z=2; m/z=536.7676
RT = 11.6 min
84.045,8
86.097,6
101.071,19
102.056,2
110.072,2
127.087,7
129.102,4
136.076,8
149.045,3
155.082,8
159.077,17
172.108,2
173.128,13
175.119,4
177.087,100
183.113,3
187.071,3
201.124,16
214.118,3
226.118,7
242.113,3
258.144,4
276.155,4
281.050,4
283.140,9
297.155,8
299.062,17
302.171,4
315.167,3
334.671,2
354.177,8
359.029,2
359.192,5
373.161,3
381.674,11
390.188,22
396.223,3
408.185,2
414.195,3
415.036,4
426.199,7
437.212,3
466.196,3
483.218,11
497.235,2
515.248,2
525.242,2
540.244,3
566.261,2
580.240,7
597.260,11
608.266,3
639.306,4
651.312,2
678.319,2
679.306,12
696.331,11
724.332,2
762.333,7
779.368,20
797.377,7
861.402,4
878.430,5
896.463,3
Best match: GPQAENVTVTG
Estimated confidence: almost certain, 99%
Modified residues: none
Calculated monoisotopic mass: 1071.5197 Da
Share of listed intensity explained: 72%
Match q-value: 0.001
Precursor neutral mass: 1071.521 Da
Assigned peaks: 84.045 is imm(E-H2O), 101.071 is imm(Q), 102.056 is imm(E), 127.087 is a2, 155.082 is b2, 159.077 is y2-H2O, 173.128 is internal VT-CO, 177.087 is y2, 183.113 is internal VT-H2O, 201.124 is internal VT, 214.118 is internal NV, 226.118 is internal PQ, 258.144 is y3-H2O, 276.155 is y3, 283.140 is b3, 297.155 is internal PQA, 302.171 is internal TVT, 315.167 is internal NVT, 354.177 is b4, 359.192 is y4-H2O, 414.195 is internal AENV, 426.199 is internal PQAE, 466.196 is b5-NH3, 483.218 is b5, 540.244 is internal PQAEN, 580.240 is b6-NH3, 597.260 is b6, 639.306 is internal PQAENV, 678.319 is b7-H2O, 679.306 is b7-NH3, 696.331 is b7, 779.368 is b8-H2O, 797.377 is b8, 878.430 is b9-H2O

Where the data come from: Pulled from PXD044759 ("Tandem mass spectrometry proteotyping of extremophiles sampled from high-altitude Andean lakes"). Cells grown in liquid culture; proteins loaded on SP3 beads, reduced, alkylated and trypsin-digested; peptides analysed by shotgun LC-MS/MS on a Q Exactive HF. Sample conditions: organism: unclassified Chromatiaceae bacterium; strain: isolate SS13; material: cells. The protease here was trypsin. The instrument in this experiment was Q Exactive HF.